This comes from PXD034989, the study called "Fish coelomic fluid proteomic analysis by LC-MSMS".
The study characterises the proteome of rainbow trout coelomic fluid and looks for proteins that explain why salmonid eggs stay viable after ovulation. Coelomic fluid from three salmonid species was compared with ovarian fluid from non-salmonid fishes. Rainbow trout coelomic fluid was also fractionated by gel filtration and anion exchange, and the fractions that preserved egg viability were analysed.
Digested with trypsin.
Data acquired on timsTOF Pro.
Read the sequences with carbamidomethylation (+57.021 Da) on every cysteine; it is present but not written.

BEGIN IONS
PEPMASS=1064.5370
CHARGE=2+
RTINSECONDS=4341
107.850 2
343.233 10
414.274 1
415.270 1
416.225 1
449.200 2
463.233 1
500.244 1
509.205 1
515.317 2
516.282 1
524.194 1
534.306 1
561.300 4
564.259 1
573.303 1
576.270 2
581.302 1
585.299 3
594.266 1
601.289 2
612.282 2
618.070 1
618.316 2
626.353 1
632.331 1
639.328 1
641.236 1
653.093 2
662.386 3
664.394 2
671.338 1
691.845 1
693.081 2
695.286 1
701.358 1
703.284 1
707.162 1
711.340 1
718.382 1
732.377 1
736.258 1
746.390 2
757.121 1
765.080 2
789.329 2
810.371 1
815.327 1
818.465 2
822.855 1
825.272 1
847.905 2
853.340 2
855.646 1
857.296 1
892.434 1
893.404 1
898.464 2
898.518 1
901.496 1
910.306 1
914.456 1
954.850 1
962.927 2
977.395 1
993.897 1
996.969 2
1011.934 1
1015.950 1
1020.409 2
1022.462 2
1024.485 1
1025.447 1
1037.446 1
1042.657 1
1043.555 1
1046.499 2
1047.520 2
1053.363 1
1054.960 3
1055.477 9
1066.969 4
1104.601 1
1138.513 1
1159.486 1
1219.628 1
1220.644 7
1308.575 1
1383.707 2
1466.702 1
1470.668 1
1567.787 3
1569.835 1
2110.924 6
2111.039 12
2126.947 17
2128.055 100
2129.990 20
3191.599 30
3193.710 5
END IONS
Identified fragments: 2128.06 -> p, 343.23 -> y3, 561.30 -> b5, 1567.79 -> y16, 662.39 -> y6, 746.39 -> b8, 515.32 -> y5, 601.29 -> b6-NH3, 818.47 -> y8, 618.32 -> b6, 414.27 -> y4, 1104.60 -> y11, 892.43 -> b9-NH3, 1024.49 -> b10, 718.38 -> a8, 691.85 -> y13++, 1466.70 -> b15, 1219.63 -> y12
Interpretation: VFSNIGGAYDANTGVFTAPVK (confidence 0.90)
Modified residues: none
Formula: C97H146N24O30
Monoisotopic mass: 2127.0637 Da
Backbone bonds with an ion: 10 of 20
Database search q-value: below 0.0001
Protein: Complement component 1, q subcomponent-like 4 like isoform X1 (c1ql4l, A0A9Q9Z878)
Position in protein: 109-129
Measured neutral mass: 2127.059 Da
Residues the ladder does not order: V1-I5, G7-A8, A11-T13, G14-V15, P19-K21